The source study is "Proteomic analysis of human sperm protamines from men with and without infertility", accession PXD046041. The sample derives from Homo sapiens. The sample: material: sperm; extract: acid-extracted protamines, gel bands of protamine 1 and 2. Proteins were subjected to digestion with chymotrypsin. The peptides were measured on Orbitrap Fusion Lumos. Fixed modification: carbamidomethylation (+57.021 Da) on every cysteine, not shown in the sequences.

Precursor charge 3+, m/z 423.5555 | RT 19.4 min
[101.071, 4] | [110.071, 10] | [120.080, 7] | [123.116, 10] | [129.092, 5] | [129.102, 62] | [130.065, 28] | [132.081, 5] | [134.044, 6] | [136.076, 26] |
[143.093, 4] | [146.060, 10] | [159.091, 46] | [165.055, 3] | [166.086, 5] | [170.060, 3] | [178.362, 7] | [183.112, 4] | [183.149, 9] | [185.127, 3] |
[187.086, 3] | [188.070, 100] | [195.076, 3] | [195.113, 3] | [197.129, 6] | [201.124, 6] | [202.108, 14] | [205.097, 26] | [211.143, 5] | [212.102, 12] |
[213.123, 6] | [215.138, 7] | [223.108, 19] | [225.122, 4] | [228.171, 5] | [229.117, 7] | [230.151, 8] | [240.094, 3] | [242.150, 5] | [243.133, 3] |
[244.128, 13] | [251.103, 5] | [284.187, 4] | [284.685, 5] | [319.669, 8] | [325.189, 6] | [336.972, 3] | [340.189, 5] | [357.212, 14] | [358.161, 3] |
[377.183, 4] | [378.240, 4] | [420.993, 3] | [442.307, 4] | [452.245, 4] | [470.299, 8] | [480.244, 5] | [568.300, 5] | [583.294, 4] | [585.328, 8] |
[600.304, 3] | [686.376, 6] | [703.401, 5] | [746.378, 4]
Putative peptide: KVEIDTKSYW (prob. 0.98)
Modified residues: none
Chemical formula: C59H89N13O18
Calculated monoisotopic mass: 1267.6449 Da
Intensity explained: 27%
Bonds covered: 6 of 9
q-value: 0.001
Peak labels:
mz,ion
205.097,y1 +W
583.294,y4 +KSY
228.171,b2 +KV
357.212,b3 +E
470.299,b4 +I
585.328,b5 +D
686.376,b6 +T
187.086,y1-H2O
211.143,b2-NH3
340.189,b3-NH3
568.300,b5-NH3
442.307,a4
358.161,EID internal
480.244,TKSY internal
136.076,Y immonium
159.091,W immonium